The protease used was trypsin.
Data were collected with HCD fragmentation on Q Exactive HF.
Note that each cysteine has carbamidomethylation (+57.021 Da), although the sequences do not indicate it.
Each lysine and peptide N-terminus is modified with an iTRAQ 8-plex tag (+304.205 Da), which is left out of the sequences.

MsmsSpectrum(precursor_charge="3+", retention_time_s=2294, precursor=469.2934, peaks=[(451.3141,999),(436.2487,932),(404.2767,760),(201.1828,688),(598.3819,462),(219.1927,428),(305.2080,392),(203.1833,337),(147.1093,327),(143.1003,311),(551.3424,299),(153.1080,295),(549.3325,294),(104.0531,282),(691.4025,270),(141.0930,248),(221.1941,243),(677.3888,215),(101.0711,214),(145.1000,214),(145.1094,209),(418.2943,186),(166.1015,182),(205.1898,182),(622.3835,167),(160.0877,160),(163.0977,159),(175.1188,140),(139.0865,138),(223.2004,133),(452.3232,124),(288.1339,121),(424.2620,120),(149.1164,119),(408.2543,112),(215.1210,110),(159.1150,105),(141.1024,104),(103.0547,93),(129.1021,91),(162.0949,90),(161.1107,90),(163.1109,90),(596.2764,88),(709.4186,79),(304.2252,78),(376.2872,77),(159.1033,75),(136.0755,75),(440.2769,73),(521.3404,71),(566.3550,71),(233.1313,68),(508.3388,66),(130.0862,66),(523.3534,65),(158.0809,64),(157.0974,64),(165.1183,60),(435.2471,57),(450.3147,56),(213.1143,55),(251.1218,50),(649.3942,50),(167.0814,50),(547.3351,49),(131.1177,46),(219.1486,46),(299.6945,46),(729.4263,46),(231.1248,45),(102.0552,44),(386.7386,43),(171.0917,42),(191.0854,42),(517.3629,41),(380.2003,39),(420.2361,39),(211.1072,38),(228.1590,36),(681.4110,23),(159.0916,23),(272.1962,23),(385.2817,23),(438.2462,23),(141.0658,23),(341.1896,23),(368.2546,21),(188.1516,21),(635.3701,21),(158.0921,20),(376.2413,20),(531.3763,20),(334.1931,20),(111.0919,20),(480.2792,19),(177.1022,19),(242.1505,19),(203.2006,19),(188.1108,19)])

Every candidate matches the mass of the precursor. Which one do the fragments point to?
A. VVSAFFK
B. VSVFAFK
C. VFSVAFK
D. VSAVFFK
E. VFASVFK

VFASVFK, labeled E. Count of matched b and y ions: 4 for A, 4 for B, 5 for C, 4 for D and 7 for E.

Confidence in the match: very strong, 98%
Explained peaks:
299.6945	y2++
305.2080	intact tag
376.2872	a1+
404.2767	b1+
451.3141	y1+
523.3534	a2+
551.3424	b2+
598.3819	y2+
622.3835	b3+
691.4025	b4-H2O+
709.4186	b4+